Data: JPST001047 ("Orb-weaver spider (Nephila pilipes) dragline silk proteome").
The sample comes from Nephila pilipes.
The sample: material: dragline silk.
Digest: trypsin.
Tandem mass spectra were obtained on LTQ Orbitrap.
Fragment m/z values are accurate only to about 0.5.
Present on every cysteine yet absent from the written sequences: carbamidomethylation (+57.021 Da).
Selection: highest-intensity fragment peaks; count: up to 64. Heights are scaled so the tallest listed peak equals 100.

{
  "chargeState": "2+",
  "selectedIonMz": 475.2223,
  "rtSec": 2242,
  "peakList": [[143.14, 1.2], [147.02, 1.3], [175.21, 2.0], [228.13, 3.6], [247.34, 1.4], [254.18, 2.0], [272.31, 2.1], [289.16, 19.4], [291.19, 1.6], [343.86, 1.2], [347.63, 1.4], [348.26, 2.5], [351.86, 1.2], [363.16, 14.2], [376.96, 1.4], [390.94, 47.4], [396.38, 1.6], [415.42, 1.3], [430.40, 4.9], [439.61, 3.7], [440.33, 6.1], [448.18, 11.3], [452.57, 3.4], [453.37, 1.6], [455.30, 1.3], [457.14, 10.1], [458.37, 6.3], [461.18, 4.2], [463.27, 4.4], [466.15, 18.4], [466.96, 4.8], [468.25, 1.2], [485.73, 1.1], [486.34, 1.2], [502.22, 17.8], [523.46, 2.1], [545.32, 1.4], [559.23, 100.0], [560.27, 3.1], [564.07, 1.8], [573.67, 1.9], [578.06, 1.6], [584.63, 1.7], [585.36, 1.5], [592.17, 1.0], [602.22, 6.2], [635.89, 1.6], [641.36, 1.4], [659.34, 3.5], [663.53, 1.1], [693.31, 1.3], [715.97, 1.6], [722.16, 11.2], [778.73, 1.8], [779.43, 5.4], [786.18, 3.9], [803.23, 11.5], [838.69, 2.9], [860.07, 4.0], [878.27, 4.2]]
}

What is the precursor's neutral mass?
In daltons, 948.430, from (m/z − 1.00728) × 2.

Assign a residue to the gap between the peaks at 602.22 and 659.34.
The residue mass of glycine (G) is 57.02, which matches the gap of 57.12.

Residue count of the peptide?
Its length is 12 residues.

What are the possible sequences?
GIGYGPGGGSGA (high)

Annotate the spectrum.
b3 = 228.13, y5 = 348.26, a4 = 363.16, b4 = 390.94, b5 = 448.18, parent-H2O++ = 466.15, y7 = 502.22, y8 = 559.23, y8 isotope = 560.27, b7 = 602.22, b8 = 659.34, y9 = 722.16, y10 = 779.43, b10 = 803.23